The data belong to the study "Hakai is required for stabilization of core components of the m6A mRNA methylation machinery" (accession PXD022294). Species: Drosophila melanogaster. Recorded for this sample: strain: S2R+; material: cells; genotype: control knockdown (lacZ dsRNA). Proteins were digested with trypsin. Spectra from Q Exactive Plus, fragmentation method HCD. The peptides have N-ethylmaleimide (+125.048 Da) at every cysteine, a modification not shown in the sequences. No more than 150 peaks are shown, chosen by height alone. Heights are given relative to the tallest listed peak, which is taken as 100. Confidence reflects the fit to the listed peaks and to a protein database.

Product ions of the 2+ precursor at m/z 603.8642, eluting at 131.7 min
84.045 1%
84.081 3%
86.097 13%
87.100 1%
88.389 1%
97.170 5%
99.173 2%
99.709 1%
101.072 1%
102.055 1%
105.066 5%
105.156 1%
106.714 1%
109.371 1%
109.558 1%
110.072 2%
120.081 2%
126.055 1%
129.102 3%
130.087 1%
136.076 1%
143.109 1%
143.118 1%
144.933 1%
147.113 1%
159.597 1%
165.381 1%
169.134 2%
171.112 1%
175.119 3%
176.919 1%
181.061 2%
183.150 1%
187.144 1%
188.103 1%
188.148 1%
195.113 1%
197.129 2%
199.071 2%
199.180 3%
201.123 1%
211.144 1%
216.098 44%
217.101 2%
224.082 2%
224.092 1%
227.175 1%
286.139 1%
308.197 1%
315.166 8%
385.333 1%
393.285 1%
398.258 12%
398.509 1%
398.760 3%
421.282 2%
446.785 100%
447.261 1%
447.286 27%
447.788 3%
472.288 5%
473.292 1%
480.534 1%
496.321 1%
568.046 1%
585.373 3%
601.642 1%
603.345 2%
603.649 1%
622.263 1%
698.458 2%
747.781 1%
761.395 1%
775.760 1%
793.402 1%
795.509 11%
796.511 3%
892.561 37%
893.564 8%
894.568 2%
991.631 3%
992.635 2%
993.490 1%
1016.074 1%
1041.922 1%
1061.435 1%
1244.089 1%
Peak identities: 175.119 y1 +R, 472.288 y4 +PTV, 585.373 y5 +I, 698.458 y6 +I, 795.509 y7 +P, 398.258 y7(2+), 892.561 y8 +P, 446.785 y8(2+), 991.631 y9 +V, 496.321 y9(2+), 216.098 b2 +SQ, 315.166 b3 +V, 199.071 b2-17, 188.103 a2, 169.134 internal-VP-28, 183.150 internal-PI-28, 195.113 internal-PP, 197.129 internal-VP, 199.180 internal-II-28, 201.123 internal-TV, 211.144 internal-PI, 227.175 internal-II, 308.197 internal-PPI, 421.282 internal-PPII, 84.045 imm(Q-17), 86.097 imm(L/I), 101.072 imm(Q), 87.100 imm(L/I) isotope, 217.101 b2 isotope, 398.760 y7(2+) isotope, 447.286 y8(2+) isotope, 447.788 y8(2+) 2nd isotope, 473.292 y4 isotope, 796.511 y7 isotope, 893.564 y8 isotope, 894.568 y8 2nd isotope, 992.635 y9 isotope
Peptide call: SQVPPIIPTVR
How sure: confident
Calculated monoisotopic mass: 1205.7132 Da | Precursor error: +0.5 ppm | Cleavages seen: 7 of 10 | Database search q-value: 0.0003 | Protein match: non-specific serine/threonine protein kinase (sti, M9PI41) | Taxon: Drosophila melanogaster